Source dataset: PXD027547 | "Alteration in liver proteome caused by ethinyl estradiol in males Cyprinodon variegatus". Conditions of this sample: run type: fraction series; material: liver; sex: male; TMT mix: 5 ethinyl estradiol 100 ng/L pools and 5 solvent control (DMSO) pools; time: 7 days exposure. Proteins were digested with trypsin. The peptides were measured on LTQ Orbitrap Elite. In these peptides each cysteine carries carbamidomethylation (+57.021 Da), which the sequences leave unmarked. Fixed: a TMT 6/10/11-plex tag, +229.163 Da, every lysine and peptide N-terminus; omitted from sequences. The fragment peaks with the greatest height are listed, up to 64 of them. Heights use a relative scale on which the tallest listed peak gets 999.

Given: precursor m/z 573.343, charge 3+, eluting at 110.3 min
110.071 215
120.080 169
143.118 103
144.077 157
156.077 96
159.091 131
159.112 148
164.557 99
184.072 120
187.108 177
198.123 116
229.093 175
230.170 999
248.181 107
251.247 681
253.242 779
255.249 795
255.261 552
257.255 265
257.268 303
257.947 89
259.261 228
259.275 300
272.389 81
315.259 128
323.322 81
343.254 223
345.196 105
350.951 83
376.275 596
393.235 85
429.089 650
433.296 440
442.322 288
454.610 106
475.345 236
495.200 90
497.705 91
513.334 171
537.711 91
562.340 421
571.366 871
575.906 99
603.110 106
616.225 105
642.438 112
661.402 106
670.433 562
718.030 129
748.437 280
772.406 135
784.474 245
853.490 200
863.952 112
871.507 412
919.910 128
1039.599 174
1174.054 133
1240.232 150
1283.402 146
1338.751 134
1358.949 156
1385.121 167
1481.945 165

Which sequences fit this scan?
IVEVNSVSVEGK [0.99]

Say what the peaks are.
230.170 [intact tag], 315.259 [a1], 343.254 [b1], 376.275 [y1], 433.296 [y2], 442.322 [b2], 562.340 [y3], 571.366 [b3], 642.438 [a4], 661.402 [y4], 670.433 [b4], 748.437 [y5], 784.474 [b5], 853.490 [b6-H2O], 871.507 [b6], 1039.599 [b8-H2O]

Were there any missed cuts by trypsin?
Missed cleavages: none.